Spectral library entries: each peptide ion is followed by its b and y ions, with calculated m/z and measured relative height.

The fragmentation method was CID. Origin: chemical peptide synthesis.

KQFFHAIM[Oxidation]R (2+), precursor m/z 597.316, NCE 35
• 175.119 / 8 <y1>
• 257.161 / 6 <b2>
• 276.152 / 4 <b4^2>
• 322.154 / 9 <y2>
• 344.682 / 2 <b5^2>
• 395.705 / 4 <y6^2>
• 404.229 / 7 <b3>
• 435.238 / 6 <y3>
• 436.742 / 6 <b7^2>
• 469.239 / 9 <y7^2>
• 506.276 / 21 <y4>
• 510.260 / 10 <b8^2>
• 533.269 / 100 <y8^2>
• 551.298 / 22 <b4>
• 643.334 / 27 <y5>
• 688.357 / 9 <b5>
• 759.394 / 10 <b6>
• 790.403 / 20 <y6>
• 872.478 / 7 <b7>
• 937.471 / 56 <y7>
• 1019.513 / 20 <b8>
• 1065.530 / 19 <y8>

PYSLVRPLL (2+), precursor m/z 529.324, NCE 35
• 261.123 / 26 <b2>
• 342.239 / 10 <y3>
• 348.155 / 12 <b3>
• 358.708 / 1 <b6^2>
• 407.235 / 2 <b7^2>
• 461.239 / 8 <b4>
• 463.777 / 18 <b8^2>
• 480.797 / 2 <y8^2>
• 498.340 / 23 <y4>
• 560.308 / 6 <b5>
• 597.408 / 30 <y5>
• 710.492 / 15 <y6>
• 716.409 / 17 <b6>
• 797.524 / 100 <y7>
• 926.546 / 2 <b8>
• 960.588 / 9 <y8>

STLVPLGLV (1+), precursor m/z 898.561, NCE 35
• 401.239 / 2 <b4>
• 498.292 / 100 <b5>
• 597.397 / 9 <y6>
• 611.376 / 9 <b6>
• 668.398 / 8 <b7>
• 710.481 / 5 <y7>
• 781.482 / 68 <b8>
• 811.529 / 3 <y8>

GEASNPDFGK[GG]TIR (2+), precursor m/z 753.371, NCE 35
• 258.108 / 3 <b3>
• 288.203 / 2 <y2>
• 345.140 / 2 <b4>
• 389.251 / 12 <y3>
• 459.183 / 7 <b5>
• 524.283 / 21 <y8^2>
• 581.304 / 8 <y9^2>
• 624.820 / 12 <y10^2>
• 631.389 / 4 <y4>
• 660.339 / 21 <y11^2>
• 671.263 / 5 <b7>
• 688.410 / 22 <y5>
• 724.860 / 3 <y12^2>
• 818.332 / 4 <b8>
• 835.478 / 18 <y6>
• 875.353 / 1 <b9>
• 950.505 / 6 <y7>
• 1047.558 / 100 <y8>
• 1117.491 / 7 <b10>
• 1161.601 / 9 <y9>
• 1218.539 / 1 <b11>
• 1248.633 / 2 <y10>
• 1331.623 / 3 <b12>

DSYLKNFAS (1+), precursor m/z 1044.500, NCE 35
• 366.130 / 16 <b3>
• 479.214 / 23 <b4>
• 566.293 / 23 <y5>
• 607.309 / 8 <b5>
• 679.377 / 16 <y6>
• 721.352 / 39 <b6>
• 842.441 / 11 <y7>
• 868.420 / 93 <b7>
• 929.473 / 41 <y8>
• 939.457 / 100 <b8>

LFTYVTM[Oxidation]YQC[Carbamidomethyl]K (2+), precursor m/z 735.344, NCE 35
• 261.160 / 7 <b2>
• 307.143 / 15 <y2>
• 362.207 / 11 <b3>
• 435.202 / 8 <y3>
• 525.271 / 7 <b4>
• 554.744 / 3 <y8^2>
• 598.265 / 39 <y4>
• 605.268 / 44 <y9^2>
• 624.339 / 23 <b5>
• 678.802 / 7 <y10^2>
• 725.387 / 7 <b6>
• 745.301 / 21 <y5>
• 846.348 / 100 <y6>
• 872.422 / 16 <b7>
• 945.417 / 46 <y7>
• 1035.486 / 11 <b8>
• 1108.480 / 33 <y8>
• 1163.544 / 18 <b9>
• 1209.528 / 38 <y9>
• 1323.575 / 11 <b10>

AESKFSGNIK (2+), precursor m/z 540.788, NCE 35
• 201.087 / 4 <b2>
• 260.197 / 1 <y2>
• 288.119 / 1 <b3>
• 397.232 / 2 <y7^2>
• 411.193 / 1 <b8^2>
• 416.214 / 2 <b4>
• 431.261 / 10 <y4>
• 440.748 / 100 <y8^2>
• 505.269 / 4 <y9^2>
• 518.293 / 18 <y5>
• 563.282 / 3 <b5>
• 650.314 / 2 <b6>
• 665.362 / 37 <y6>
• 793.457 / 4 <y7>
• 821.379 / 3 <b8>
• 880.489 / 10 <y8>
• 934.463 / 5 <b9>

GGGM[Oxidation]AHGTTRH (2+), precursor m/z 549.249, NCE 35
• 156.077 / 6 <y1>
• 286.151 / 3 <y5^2>
• 312.178 / 7 <y2>
• 319.107 / 6 <b4>
• 343.140 / 2 <b8^2>
• 354.680 / 9 <y6^2>
• 390.144 / 14 <b5>
• 413.226 / 16 <y3>
• 463.717 / 46 <y8^2>
• 471.714 / 68 <b10^2>
• 492.227 / 28 <y9^2>
• 514.273 / 18 <y4>
• 520.738 / 9 <y10^2>
• 527.203 / 62 <b6>
• 571.295 / 100 <y5>
• 584.225 / 10 <b7>
• 685.272 / 8 <b8>
• 708.354 / 54 <y6>
• 779.391 / 22 <y7>
• 786.320 / 6 <b9>
• 942.421 / 47 <b10>

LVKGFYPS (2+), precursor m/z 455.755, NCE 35
• 203.103 / 64 <y2>
• 213.160 / 24 <b2>
• 341.255 / 4 <b3>
• 366.166 / 22 <y3>
• 399.213 / 4 <y7^2>
• 403.234 / 49 <b7^2>
• 545.345 / 22 <b5>
• 570.256 / 4 <y5>
• 698.351 / 75 <y6>
• 708.408 / 100 <b6>
• 797.419 / 4 <y7>

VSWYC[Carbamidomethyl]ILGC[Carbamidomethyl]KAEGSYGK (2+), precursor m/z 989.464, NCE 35
• 367.198 / 7 <y3>
• 373.187 / 4 <b3>
• 454.230 / 4 <y4>
• 511.251 / 21 <y5>
• 536.250 / 3 <b4>
• 585.285 / 1 <y11^2>
• 634.302 / 1 <b10^2>
• 640.294 / 15 <y6>
• 641.827 / 5 <y12^2>
• 696.281 / 4 <b5>
• 711.331 / 21 <y7>
• 721.842 / 16 <y13^2>
• 734.342 / 1 <b12^2>
• 762.852 / 3 <b13^2>
• 803.374 / 31 <y14^2>
• 806.368 / 4 <b14^2>
• 809.365 / 7 <b6>
• 839.426 / 16 <y8>
• 887.900 / 4 <b15^2>
• 896.413 / 49 <y15^2>
• 916.411 / 6 <b16^2>
• 922.449 / 10 <b7>
• 939.929 / 22 <y16^2>
• 979.471 / 4 <b8>
• 999.456 / 12 <y9>
• 1056.478 / 100 <y10>
• 1139.501 / 5 <b9>
• 1169.562 / 63 <y11>
• 1267.596 / 4 <b10>
• 1282.646 / 26 <y12>
• 1338.633 / 14 <b11>
• 1442.677 / 25 <y13>
• 1467.676 / 26 <b12>
• 1524.697 / 3 <b13>
• 1605.740 / 7 <y14>
• 1611.729 / 6 <b14>
• 1774.793 / 7 <b15>
• 1831.814 / 2 <b16>

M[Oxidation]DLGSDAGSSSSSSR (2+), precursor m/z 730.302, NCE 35
• 262.151 / 4 <y2>
• 263.070 / 20 <b2>
• 349.183 / 11 <y3>
• 376.154 / 43 <b3>
• 377.670 / 7 <y8^2>
• 433.175 / 7 <b4>
• 436.215 / 22 <y4>
• 470.702 / 4 <y10^2>
• 514.218 / 2 <y11^2>
• 520.207 / 17 <b5>
• 523.247 / 26 <y5>
• 542.729 / 9 <y12^2>
• 610.279 / 37 <y6>
• 635.234 / 20 <b6>
• 656.784 / 26 <y14^2>
• 697.311 / 70 <y7>
• 706.271 / 41 <b7>
• 754.333 / 100 <y8>
• 763.293 / 7 <b8>
• 825.370 / 54 <y9>
• 850.325 / 15 <b9>
• 937.357 / 15 <b10>
• 940.397 / 52 <y10>
• 1024.389 / 7 <b11>
• 1027.429 / 41 <y11>
• 1084.450 / 78 <y12>
• 1111.421 / 7 <b12>
• 1197.534 / 26 <y13>
• 1198.453 / 11 <b13>
• 1312.561 / 7 <y14>

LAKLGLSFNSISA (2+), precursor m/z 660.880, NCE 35
• 290.171 / 6 <y3>
• 298.710 / 4 <b6^2>
• 313.223 / 14 <b3>
• 377.203 / 5 <y4>
• 415.760 / 2 <b8^2>
• 426.307 / 32 <b4>
• 472.782 / 5 <b9^2>
• 483.329 / 20 <b5>
• 491.246 / 24 <y5>
• 516.298 / 10 <b10^2>
• 568.819 / 25 <y11^2>
• 572.840 / 39 <b11^2>
• 596.413 / 46 <b6>
• 604.338 / 22 <y12^2>
• 616.356 / 100 <b12^2>
• 638.314 / 39 <y6>
• 683.445 / 27 <b7>
• 725.346 / 19 <y7>
• 830.513 / 90 <b8>
• 838.430 / 21 <y8>
• 895.452 / 44 <y9>
• 944.556 / 34 <b9>
• 1008.536 / 54 <y10>
• 1031.588 / 34 <b10>
• 1136.631 / 45 <y11>
• 1144.672 / 95 <b11>
• 1207.668 / 2 <y12>

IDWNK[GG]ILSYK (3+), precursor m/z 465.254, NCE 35
• 147.113 / 4 <y1>
• 199.108 / 57 <y3^2>
• 229.118 / 10 <b2>
• 255.650 / 5 <y4^2>
• 310.176 / 8 <y2>
• 312.192 / 3 <y5^2>
• 386.193 / 12 <b5^2>
• 397.208 / 50 <y3>
• 415.198 / 5 <b3>
• 433.261 / 10 <y6^2>
• 442.735 / 47 <b6^2>
• 490.282 / 9 <y7^2>
• 499.277 / 14 <b7^2>
• 510.292 / 100 <y4>
• 529.241 / 10 <b4>
• 542.793 / 6 <b8^2>
• 583.322 / 38 <y8^2>
• 623.376 / 22 <y5>
• 624.325 / 8 <b9^2>
• 640.835 / 22 <y9^2>
• 771.378 / 15 <b5>
• 884.462 / 10 <b6>